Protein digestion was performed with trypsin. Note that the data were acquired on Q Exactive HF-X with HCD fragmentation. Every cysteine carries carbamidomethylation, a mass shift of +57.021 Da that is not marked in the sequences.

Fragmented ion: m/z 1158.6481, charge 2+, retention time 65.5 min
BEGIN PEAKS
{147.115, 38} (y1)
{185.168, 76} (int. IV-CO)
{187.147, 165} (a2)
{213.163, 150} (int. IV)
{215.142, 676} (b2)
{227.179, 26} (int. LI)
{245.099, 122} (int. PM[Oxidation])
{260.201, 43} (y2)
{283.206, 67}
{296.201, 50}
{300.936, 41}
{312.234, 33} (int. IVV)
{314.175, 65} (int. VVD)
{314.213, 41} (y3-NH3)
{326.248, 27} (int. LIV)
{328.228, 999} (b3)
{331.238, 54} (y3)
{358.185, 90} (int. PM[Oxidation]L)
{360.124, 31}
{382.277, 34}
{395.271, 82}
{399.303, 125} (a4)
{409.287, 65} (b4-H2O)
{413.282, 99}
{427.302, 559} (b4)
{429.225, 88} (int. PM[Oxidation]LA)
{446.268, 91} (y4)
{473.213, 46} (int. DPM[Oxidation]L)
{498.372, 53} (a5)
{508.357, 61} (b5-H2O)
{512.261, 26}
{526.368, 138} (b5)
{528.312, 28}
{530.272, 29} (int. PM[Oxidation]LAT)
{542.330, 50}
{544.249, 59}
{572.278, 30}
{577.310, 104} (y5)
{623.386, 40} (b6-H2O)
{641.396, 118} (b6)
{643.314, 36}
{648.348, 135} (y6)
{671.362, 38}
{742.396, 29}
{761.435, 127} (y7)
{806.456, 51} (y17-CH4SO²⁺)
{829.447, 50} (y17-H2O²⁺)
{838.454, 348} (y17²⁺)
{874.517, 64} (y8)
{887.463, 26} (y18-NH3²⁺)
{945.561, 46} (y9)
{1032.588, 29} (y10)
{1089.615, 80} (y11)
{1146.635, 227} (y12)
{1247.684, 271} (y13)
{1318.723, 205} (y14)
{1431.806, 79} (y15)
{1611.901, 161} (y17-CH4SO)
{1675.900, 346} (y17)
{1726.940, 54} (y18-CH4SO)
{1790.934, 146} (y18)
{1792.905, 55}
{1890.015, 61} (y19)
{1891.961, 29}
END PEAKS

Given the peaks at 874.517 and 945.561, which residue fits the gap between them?
The residue mass of alanine (A) is 71.037, which matches the gap of 71.044.

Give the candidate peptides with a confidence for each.
TLIVVDPM[Oxidation]LATGGSAILAMDALK
Confidence: confident

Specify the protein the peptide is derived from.
Uracil phosphoribosyltransferase (upp, A0A2X0SG18, Brochothrix thermosphacta), residues 128 to 150.

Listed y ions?
y1, y2, y3, y4, y5, y6, y7, y8, y9, y10, y11, y12, y13, y14, y15, y17, y18 and y19.

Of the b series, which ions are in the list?
b2, b3, b4, b5 and b6.